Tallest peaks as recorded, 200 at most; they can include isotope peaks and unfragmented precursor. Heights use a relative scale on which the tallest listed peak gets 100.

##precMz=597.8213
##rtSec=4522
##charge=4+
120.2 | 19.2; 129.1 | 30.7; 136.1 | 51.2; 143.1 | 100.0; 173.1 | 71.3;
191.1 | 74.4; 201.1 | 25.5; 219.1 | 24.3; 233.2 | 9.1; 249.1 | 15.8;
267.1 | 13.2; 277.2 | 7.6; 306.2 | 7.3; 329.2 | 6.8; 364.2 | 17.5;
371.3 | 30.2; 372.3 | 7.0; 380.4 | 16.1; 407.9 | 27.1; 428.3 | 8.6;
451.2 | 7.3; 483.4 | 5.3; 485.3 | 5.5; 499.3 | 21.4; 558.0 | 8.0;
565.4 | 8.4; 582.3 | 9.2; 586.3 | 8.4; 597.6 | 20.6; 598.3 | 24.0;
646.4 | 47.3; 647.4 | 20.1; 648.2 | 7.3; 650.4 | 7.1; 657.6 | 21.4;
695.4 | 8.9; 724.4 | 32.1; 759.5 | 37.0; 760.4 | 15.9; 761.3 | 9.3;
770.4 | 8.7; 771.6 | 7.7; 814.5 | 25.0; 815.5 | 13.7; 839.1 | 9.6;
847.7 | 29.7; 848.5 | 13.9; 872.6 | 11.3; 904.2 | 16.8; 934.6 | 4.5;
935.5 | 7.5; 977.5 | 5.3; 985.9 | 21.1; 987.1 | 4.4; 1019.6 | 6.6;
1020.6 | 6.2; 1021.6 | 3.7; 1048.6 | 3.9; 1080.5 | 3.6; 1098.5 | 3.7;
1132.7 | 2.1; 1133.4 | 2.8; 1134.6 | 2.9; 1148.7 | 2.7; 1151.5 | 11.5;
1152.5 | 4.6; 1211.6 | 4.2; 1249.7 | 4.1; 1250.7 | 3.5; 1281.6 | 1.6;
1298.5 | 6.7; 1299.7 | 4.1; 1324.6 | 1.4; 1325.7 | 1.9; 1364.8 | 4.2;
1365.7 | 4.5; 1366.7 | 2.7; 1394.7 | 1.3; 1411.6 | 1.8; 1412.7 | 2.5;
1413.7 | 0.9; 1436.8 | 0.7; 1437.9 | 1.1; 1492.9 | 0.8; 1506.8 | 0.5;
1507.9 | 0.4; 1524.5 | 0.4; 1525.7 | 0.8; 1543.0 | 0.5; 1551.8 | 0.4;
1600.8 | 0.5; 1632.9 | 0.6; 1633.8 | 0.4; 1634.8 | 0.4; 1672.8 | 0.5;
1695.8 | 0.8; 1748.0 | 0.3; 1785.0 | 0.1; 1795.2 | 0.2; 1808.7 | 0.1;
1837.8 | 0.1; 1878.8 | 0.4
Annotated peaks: 371.3 -> y(3) +PVR, 499.3 -> y(4) +K, 646.4 -> y(5) +F, 759.5 -> y(6) +L, 380.4 -> y(6)++, 872.6 -> y(7) +I, 1019.6 -> y(8) +F, 1148.7 -> y(9) +E, 1249.7 -> y(10) +T, 1364.8 -> y(11) +D, 1492.9 -> y(12) +K, 847.7 -> y(14)++ +SN, 565.4 -> y(14)+++, 904.2 -> y(15)++ +L, 985.9 -> y(16)++ +Y, 657.6 -> y(16)+++, 724.4 -> y(18)+++ +SL, 1151.5 -> y(19)++ +M, 219.1 -> b(2) +SM, 306.2 -> b(3) +S, 582.3 -> b(5) +LY, 695.4 -> b(6) +L, 1098.5 -> b(19)-H2O++, 191.1 -> a(2), 120.2 -> Imm-F, 136.1 -> Imm-Y, 372.3 -> y(3) 13C, 647.4 -> y(5) 13C, 760.4 -> y(6) 13C, 1250.7 -> y(10) 13C
Putative IDs: {"SMSLYLSNKDTEFILFKPVR": "very high, 99%"}
Molecular formula: C110H174N26O31S
Precursor error: +0.1 ppm
Matched intensity: 48%
Cleavages seen: 16 of 19
From protein: Conserved oligomeric Golgi complex subunit 3 (COG3, Q96JB2)
Taxon: Homo sapiens

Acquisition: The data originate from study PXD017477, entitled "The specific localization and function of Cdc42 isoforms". Sample source (organism): Homo sapiens. Recorded for this sample: strain: HEK; material: cell lysate; extract: GFP-Trap immunoprecipitation, on-bead trypsin/LysC digest; time: 2 days after transfection. Protease used: trypsin. Measured on Orbitrap Fusion (HCD). Fragments were measured at unit resolution, so match them within 0.5 m/z.